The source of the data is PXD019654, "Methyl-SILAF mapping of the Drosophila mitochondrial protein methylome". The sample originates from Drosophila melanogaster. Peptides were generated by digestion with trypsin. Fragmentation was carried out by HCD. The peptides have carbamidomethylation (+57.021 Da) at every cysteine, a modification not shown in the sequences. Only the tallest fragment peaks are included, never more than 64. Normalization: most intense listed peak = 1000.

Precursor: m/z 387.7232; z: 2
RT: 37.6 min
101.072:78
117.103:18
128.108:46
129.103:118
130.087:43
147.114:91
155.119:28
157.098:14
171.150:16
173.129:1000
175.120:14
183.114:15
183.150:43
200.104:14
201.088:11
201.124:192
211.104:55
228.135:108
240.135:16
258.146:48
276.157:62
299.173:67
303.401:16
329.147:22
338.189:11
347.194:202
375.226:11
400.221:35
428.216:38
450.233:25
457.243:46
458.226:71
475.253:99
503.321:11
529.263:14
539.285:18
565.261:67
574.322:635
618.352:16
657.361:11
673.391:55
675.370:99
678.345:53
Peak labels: y1 +K (147.114), y2 +E (276.157), y3 +A (347.194), y4 +Q (475.253), y5 +V (574.322), y6 +V (673.391), b2 +TV (201.124), y1-H2O (129.103), y1-NH3 (130.087), y2-H2O (258.146), y4-H2O (457.243), y4-NH3 (458.226), b2-H2O (183.114), a2 (173.129), internal QA (200.104), internal AE (201.088), internal VQ (228.135), internal VQA (299.173), internal QAE (329.147), internal VQAE (428.216), Q immonium (101.072)
Hits:
* TVVQAEK (confident, 99%)
Formula: C33H59N9O12
Precursor error: +4.6 ppm
Protein: Adenylate kinase 2 (Ak2, Q9U915)
Protein positions: 107-113
Protein's organism: Drosophila melanogaster
Precursor neutral mass: 773.432 Da
Order not shown by the fragments: none